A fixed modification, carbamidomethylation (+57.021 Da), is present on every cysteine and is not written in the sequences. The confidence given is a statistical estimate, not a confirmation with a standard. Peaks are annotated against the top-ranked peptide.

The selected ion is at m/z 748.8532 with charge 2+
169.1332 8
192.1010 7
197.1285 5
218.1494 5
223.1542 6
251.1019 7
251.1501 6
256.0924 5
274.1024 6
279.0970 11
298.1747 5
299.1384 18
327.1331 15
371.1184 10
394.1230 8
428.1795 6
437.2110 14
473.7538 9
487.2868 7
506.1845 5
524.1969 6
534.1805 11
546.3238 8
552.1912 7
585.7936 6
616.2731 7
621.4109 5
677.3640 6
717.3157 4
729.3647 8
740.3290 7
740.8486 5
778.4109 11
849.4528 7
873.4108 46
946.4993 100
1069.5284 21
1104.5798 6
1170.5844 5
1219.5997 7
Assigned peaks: 218.15 y2, 298.17 internal TPV, 299.14 a2, 327.13 b2, 428.18 b3, 437.21 y8 2+, 487.29 y5, 585.79 y11 2+, 873.41 y8, 1069.53 y10, 1170.58 y11
Leading candidate: YYTPVPCEPATAK (90%)
Theoretical neutral mass: 1495.7017 Da; Bond coverage: 5 of 12; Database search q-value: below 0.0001; Residues whose order the peaks leave open: P4-V5, P6-E8, P9-T11, A12-K13

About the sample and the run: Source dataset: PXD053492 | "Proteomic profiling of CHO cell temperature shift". Sample species: Cricetulus griseus. Conditions of this sample: strain: CHO-K1 (monoclonal antibody producing); material: cells; medium: SFM-II; treatment: 37 °C (no shift). Proteolytic enzyme: trypsin. Spectra were acquired by HCD fragmentation; the instrument was Orbitrap Eclipse.